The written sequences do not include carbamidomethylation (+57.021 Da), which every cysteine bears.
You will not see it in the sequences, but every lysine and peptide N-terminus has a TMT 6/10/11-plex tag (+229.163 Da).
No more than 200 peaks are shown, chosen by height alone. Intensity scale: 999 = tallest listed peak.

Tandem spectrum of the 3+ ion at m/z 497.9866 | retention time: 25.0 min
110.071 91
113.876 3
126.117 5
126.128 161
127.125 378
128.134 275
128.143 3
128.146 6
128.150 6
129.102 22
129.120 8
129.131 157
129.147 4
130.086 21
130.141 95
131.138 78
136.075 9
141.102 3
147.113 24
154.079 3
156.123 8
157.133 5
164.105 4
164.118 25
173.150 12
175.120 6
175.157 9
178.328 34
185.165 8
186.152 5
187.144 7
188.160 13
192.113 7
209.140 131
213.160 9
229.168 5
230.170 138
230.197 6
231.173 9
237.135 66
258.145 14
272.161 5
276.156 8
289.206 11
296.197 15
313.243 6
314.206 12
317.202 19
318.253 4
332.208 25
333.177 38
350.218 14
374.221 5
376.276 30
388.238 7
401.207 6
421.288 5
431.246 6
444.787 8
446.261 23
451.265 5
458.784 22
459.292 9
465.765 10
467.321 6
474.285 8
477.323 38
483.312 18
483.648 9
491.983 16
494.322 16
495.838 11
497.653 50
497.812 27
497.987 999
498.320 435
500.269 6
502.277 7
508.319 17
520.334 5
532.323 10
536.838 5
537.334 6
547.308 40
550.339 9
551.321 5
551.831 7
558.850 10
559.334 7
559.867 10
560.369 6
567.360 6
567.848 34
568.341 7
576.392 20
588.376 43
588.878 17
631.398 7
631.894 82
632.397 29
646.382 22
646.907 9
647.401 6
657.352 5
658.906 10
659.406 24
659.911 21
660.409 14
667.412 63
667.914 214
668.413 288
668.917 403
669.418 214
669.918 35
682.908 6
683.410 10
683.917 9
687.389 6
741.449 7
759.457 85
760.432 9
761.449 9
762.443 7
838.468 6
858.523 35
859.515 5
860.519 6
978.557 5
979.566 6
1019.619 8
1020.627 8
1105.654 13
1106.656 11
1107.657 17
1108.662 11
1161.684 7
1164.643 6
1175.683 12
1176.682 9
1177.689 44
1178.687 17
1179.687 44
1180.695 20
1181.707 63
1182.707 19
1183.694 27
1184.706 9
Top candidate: SGGAGKVTK
Certainty: 90%
Not ruled out: none
Molecular formula: C57[13C]12H121N14[15N]3O18 | Matched intensity: 50% | Source protein: Elongation factor 1-alpha 2 (EEF1A2, Q05639) | Residues: 445-453 | Stretches of unproven order: G5-K6
Fragment matches: 126.117: tag reporter, 126.128: tag reporter, 127.125: tag reporter, 128.134: tag reporter, 129.131: tag reporter, 130.141: tag reporter, 131.138: tag reporter, 230.170: cleaved tag, 231.173: cleaved tag isotope, 289.206: a1, 317.202: b1, 374.221: b2, 376.276: y1, 431.246: b3, 458.784: b6++, 474.285: a4, 477.323: y2, 491.983: precursor-H2O+++, 495.838: y5++, 497.987: precursor+++, 498.320: precursor+++ isotope, 502.277: b4, 508.319: b7++, 559.867: y7++, 560.369: y7++ isotope, 576.392: y3, 588.376: y8++, 588.878: y8++ isotope

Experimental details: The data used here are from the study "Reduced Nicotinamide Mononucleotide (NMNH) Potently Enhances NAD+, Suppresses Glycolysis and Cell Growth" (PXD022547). The sample was sourced from Homo sapiens. Sample conditions: material: cultured cells. The digestion used trypsin. Instrument used: Orbitrap Fusion Lumos. Fragmentation used: HCD.